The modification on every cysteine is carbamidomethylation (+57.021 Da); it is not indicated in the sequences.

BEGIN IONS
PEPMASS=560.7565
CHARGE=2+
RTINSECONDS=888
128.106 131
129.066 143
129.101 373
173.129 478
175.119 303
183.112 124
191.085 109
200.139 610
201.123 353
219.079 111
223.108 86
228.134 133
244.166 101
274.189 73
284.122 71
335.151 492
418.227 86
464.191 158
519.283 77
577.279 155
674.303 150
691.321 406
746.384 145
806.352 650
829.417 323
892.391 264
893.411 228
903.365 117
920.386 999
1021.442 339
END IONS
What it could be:
#1 VTNDNLECR, very high, 99%
PTMs: only the fixed ones; Theoretical neutral mass: 1119.4979 Da; Precursor mass error: +0.5 ppm; Matched intensity: 70%; Backbone bonds with an ion: 8 of 8; Protein: CCN family member 1 (CCN1, A0A8C0NHR9); Organism: Canis lupus; Residues the ladder does not order: none
Labelled peaks: a2 at 173.13 | y1 at 175.12 | b2-H2O at 183.11 | int. NL-CO at 200.14 | b2 at 201.12 | int. NL at 228.13 | y2 at 335.15 | y3 at 464.19 | y4 at 577.28 | y5-NH3 at 674.30 | y5 at 691.32 | y6 at 806.35 | y7-NH3 at 903.37 | y7 at 920.39 | y8 at 1021.44

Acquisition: Organism(s): Canis lupus familiaris. Sample details: strain: MDCK; material: small extracellular vesicles (100,000 g pellet) from conditioned medium; medium: culture medium without fetal bovine serum. Digestion: trypsin. Mass spectrometer: Q Exactive.